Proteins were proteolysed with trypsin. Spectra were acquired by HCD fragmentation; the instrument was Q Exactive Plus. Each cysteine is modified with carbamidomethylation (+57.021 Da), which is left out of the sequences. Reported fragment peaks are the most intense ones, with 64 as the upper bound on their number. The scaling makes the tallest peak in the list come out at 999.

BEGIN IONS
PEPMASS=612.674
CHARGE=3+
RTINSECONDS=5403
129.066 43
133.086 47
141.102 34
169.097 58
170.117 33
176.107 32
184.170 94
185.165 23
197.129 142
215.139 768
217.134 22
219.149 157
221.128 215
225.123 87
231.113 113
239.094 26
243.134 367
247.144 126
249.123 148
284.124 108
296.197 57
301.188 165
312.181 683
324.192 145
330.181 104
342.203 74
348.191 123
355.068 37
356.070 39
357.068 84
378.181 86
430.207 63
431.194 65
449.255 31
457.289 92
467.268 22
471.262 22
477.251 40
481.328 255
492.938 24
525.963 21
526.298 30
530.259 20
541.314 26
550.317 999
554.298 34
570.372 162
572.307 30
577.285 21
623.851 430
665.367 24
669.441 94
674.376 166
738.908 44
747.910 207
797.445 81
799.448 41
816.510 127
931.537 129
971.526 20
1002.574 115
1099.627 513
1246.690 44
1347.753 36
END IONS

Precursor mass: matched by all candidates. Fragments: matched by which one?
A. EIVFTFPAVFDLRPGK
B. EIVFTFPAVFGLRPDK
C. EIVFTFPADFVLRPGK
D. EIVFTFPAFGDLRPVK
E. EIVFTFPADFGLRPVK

It's C: EIVFTFPADFVLRPGK. Count the b and y ions that match: 15 for A, 12 for B, 17 for C, 12 for D and 14 for E.

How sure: confident
Assignments:
internal PA-28: 141.102
internal PA: 169.097
a2: 215.139
internal VF-28: 219.149
internal FT-28: 221.128
b2-18: 225.123
internal FT-18: 231.113
b2: 243.134
internal VF: 247.144
internal FT: 249.123
internal PAD: 284.124
y3: 301.188
b3-18: 324.192
internal VFT-18: 330.181
b3: 342.203
internal VFT: 348.191
internal FPAD: 431.194
y4: 457.289
b4-18: 471.262
internal PADFV: 530.259
y10-18^2: 541.314
y10^2: 550.317
y5: 570.372
b5-18: 572.307
y11^2: 623.851
y12-18^2: 665.367
y6: 669.441
y12^2: 674.376
y13-18^2: 738.908
y13^2: 747.910
y14^2: 797.445
y7: 816.510
y8: 931.537
y9: 1002.574
y10: 1099.627
y11: 1246.690
y12: 1347.753